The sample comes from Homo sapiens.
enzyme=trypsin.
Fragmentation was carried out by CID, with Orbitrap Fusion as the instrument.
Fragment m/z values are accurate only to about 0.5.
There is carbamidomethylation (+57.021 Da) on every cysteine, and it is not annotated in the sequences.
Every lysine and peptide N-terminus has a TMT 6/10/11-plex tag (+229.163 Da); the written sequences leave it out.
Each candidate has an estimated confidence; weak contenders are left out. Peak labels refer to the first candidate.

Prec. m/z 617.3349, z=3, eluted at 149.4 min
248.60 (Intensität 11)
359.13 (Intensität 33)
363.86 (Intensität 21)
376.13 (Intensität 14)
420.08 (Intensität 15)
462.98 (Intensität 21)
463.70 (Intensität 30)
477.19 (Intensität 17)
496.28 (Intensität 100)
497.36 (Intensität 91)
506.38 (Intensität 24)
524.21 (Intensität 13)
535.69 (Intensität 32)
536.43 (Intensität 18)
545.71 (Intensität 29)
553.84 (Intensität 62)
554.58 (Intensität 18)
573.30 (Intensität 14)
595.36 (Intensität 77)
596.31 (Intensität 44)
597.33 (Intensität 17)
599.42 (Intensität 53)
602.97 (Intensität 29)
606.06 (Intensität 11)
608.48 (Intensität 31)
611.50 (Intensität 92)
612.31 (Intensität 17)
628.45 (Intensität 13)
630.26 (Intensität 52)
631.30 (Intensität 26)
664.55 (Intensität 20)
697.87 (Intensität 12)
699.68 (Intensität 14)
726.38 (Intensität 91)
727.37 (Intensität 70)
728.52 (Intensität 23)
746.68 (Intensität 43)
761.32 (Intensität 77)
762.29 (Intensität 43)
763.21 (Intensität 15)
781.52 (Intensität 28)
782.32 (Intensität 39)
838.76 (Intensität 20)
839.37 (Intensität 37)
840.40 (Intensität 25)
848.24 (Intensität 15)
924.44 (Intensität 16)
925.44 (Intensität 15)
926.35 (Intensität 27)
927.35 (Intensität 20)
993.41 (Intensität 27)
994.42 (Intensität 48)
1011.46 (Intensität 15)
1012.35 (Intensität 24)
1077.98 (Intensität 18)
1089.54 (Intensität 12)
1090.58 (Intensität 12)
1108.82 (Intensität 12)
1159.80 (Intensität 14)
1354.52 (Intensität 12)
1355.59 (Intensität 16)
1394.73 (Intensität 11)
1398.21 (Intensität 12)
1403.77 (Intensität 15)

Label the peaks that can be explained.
[(248.60, "y4 2+"), (359.13, "y3 or b1"), (363.86, "y6 2+ or y9 3+"), (420.08, "y7 2+"), (463.70, "y8 2+"), (496.28, "y4"), (506.38, "b7 2+"), (545.71, "y9 2+"), (553.84, "b8-H2O 2+"), (595.36, "y5"), (611.50, "p-H2O 3+"), (628.45, "b9 2+"), (630.26, "b4"), (631.30, "b4 13C"), (726.38, "y6"), (746.68, "y13 2+ or b11 2+"), (761.32, "b5"), (762.29, "b5 13C"), (782.32, "b12 2+"), (838.76, "b13 2+"), (839.37, "y7"), (840.40, "y7 13C"), (924.44, "b6"), (926.35, "y8"), (927.35, "y8 13C"), (993.41, "b7-H2O"), (1011.46, "b7"), (1089.54, "y9"), (1354.52, "b10")]

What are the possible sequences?
ETGLMYSIMVHALR 0.99

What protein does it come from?
DNA-dependent protein kinase catalytic subunit (PRKDC, P78527), residues 3976 to 3989.

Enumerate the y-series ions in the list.
y4, y5, y6, y7, y8 and y9.